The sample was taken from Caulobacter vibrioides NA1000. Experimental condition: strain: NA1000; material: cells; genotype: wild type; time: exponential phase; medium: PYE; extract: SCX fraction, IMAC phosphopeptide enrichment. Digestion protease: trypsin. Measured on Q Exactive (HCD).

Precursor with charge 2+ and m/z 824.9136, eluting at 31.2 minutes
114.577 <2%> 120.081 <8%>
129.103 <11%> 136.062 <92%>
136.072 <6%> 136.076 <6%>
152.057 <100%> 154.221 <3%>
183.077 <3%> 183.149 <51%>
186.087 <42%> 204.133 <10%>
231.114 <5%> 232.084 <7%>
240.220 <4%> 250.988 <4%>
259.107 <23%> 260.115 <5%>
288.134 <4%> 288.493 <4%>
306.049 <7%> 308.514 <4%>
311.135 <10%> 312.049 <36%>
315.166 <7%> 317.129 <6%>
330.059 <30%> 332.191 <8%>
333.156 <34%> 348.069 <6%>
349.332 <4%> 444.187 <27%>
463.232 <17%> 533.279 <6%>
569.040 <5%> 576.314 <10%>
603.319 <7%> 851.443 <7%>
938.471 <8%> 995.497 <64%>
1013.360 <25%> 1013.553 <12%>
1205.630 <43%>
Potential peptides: {"(pyro)-QFGQPIGSFQLMQGK": "confident, 99%"}
Cleavages seen: 9 of 14
From protein: Isovaleryl-CoA dehydrogenase, mitochondrial (CCNA_02254, A0A0H3C9D3)
Location: 276-290
Species: Caulobacter vibrioides
Order not fixed by the main ion series: Q1-F2, G3-Q4, P5-I6, F9-Q10, G14-K15
Peak assignments: [(120.08, "imm. F"), (129.10, "y1-H2O"), (204.13, "y2"), (231.11, "a2"), (259.11, "b2"), (288.13, "a3"), (315.17, "y3-NH3"), (317.13, "int(MQG)"), (332.19, "y3"), (333.16, "int(FGQ)"), (444.19, "b4"), (463.23, "y4"), (576.31, "y5"), (603.32, "y11²⁺"), (851.44, "y7"), (938.47, "y8"), (995.50, "y9"), (1205.63, "y11")]